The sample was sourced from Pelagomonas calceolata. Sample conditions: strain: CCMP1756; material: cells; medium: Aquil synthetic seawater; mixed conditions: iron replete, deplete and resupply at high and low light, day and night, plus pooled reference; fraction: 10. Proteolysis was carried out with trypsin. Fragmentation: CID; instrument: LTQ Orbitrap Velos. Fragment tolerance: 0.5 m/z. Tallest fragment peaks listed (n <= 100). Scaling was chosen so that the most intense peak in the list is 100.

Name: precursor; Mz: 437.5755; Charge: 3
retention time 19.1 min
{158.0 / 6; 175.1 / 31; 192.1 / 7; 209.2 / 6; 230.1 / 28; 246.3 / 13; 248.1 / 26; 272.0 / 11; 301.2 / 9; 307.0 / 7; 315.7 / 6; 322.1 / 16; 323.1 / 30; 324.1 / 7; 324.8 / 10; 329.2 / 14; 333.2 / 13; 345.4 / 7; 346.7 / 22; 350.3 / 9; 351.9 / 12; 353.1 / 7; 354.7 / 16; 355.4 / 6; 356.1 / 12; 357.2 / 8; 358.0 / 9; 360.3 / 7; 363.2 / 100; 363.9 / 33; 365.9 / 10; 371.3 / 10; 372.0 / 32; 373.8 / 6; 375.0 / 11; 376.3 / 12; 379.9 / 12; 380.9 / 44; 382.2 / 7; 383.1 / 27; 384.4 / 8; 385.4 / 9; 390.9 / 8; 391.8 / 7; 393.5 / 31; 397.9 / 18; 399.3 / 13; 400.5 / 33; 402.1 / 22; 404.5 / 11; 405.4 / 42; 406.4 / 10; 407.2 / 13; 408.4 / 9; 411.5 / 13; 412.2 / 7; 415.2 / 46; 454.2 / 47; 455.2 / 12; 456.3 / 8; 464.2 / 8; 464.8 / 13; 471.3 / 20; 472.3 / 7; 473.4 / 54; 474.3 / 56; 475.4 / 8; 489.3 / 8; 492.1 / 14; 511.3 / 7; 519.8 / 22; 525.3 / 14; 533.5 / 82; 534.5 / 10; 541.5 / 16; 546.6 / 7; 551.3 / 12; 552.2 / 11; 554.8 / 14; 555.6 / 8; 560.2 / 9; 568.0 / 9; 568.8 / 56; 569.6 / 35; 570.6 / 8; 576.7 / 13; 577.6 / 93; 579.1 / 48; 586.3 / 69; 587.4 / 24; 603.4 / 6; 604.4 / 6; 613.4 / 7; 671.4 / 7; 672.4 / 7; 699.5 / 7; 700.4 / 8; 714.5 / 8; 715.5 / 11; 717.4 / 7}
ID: (tmt)-VAADRDAHAR (confident)
Modified residues: a TMT 6/10/11-plex tag on the N-terminus
Chemical formula: C51[13C]4H92N19[15N]O17
Mass error: -0.5 ppm
Explained intensity: 32%
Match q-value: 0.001
Measured neutral mass: 1309.705 Da
Order taken from the database: none
Peak identities: y1 at 175.1, y2 at 246.3, a1 at 301.2, b1 at 329.2, y6^2 at 363.2, b5^2 at 372.0, y3 at 383.1, b2 at 400.5, y4 at 454.2, y4 isotope at 455.2, b7^2 at 464.8, b3 at 471.3, b3 isotope at 472.3, b8^2 at 533.5, b9^2 at 568.8, b4 at 586.3, b4 isotope at 587.4